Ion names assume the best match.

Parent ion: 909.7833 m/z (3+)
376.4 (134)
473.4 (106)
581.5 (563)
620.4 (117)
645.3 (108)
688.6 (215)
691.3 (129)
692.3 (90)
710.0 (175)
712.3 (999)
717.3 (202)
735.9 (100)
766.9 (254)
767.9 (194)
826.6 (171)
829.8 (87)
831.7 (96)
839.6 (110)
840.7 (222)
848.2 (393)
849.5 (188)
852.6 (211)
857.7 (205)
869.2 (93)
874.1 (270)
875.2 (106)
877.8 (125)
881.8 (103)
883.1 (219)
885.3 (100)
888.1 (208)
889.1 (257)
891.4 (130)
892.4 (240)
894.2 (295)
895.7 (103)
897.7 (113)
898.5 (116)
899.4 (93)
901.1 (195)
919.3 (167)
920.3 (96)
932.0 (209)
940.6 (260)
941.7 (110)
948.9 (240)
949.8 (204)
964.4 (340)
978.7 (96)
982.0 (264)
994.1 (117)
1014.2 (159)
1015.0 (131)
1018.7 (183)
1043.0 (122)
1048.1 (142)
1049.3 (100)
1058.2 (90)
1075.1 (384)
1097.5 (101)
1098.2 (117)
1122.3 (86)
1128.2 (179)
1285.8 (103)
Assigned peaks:
- y6++, 376.4
- b7++, 645.3
- b8++, 710.0
- b9++, 766.9
- b10++, 840.7
- y7+, 848.2
- b4-H2O+, 898.5
- y8+, 919.3
- y8+ iso1, 920.3
- b12++, 940.6
- b15++, 1098.2
Possible identities: {"(tmt)-EK(tmt)EAEDEENFEAPAFLNMR": "99%"}
Modified residues: a TMT 6/10/11-plex tag on the N-terminus and a TMT 6/10/11-plex tag on K2
Monoisotopic mass: 2726.3263 Da
Explained intensity: 17%
Cleavages seen: 8 of 18
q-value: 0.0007
Protein match: Cell division cycle-associated protein 2 (CDCA2, Q69YH5)
Location: 370-388
Organism: Homo sapiens

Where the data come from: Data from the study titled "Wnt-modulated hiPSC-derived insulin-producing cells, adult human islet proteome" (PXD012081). Sample source (organism): Homo sapiens. Cells and islets lysed, FASP digestion, TMT 11-plex labelling, offline basic pH reversed-phase fractionation into 12 fractions; nanoLC (Accucore C18, 2.5 h gradient) on Orbitrap Fusion with multi-notch SPS-MS3 quantification. Conditions of this sample: run type: fraction series; material: hiPSC-derived pancreatic endocrine cells and adult pancreatic islets (mixed in TMT pool); extract: basic pH reversed-phase peptide fraction. Peptides were generated by digestion with trypsin. Fragmentation was carried out by CID, with Orbitrap Fusion as the instrument. MS2 resolution: low (0.5 m/z tolerance).